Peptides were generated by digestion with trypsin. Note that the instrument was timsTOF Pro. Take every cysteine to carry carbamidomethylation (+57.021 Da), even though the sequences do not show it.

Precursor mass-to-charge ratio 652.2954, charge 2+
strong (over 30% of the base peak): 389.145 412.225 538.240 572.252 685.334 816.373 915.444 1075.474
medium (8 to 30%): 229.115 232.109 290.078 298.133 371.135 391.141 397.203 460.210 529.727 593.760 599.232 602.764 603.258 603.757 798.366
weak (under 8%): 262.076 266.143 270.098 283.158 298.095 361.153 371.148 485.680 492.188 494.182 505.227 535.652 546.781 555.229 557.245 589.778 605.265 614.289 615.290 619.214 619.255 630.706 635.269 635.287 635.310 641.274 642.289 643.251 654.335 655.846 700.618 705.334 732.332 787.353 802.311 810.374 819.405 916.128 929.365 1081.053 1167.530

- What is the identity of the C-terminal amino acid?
  Lysine (K)

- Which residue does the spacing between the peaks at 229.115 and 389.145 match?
  The residue mass of cysteine (C) with carbamidomethylation is 160.031, which matches the gap of 160.030.

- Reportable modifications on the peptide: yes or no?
  No, there is none to report.

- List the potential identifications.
  1. VECVMLCHGAK (0.99)

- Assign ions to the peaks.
  229.115 b2 | 270.098 internal-CH-CO | 290.078 internal-EC | 298.095 internal-CH | 361.153 a3 | 371.135 b3-H2O | 389.145 b3 | 391.141 internal-CVM | 412.225 y4 | 529.727 y9-NH3++ | 538.240 y9++ | 555.229 y5-NH3 | 572.252 y5 | 593.760 y10-H2O++ | 602.764 y10++ | 619.255 b5 | 685.334 y6 | 732.332 b6 | 816.373 y7 | 915.444 y8 | 1075.474 y9

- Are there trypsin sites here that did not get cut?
  None.

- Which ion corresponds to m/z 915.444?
  The m/z 915.444 peak is y8, meaning the last 8 residues (VMLCHGAK), charge 1+.

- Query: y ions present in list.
  y4, y5, y6, y7, y8, y9 and y10.